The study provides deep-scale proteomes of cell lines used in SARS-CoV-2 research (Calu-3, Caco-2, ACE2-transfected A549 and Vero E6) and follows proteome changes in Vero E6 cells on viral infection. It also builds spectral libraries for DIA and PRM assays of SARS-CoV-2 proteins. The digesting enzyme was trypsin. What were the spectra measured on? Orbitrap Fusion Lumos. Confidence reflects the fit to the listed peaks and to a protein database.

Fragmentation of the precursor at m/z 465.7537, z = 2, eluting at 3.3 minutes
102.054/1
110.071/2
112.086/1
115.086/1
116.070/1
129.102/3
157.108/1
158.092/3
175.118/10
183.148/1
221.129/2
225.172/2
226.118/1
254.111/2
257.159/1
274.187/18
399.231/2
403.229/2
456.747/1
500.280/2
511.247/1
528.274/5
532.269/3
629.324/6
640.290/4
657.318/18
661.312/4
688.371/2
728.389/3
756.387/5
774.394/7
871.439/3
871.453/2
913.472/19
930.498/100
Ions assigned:
175.12 → y1
274.19 → y2
403.23 → y3
532.27 → y4
661.31 → y5
774.39 → y6
399.23 → b3
528.27 → b4
657.32 → b5
756.39 → b6
157.11 → y1-H2O
158.09 → y1-NH3
257.16 → y2-NH3
511.25 → b4-NH3
640.29 → b5-NH3
500.28 → a4
629.32 → a5
728.39 → a6
456.75 → precursor-H2O^2+
930.50 → precursor
102.05 → Imm-E
112.09 → Imm-R-NH3
Shortlist:
1. RLEEEVR	99%
Molecular formula: C38H67N13O14
Calculated mass: 929.4930 Da
Error: -0.2 ppm
Explained intensity: 83%
Cleavages seen: 6 of 6
Residues whose order the peaks leave open: none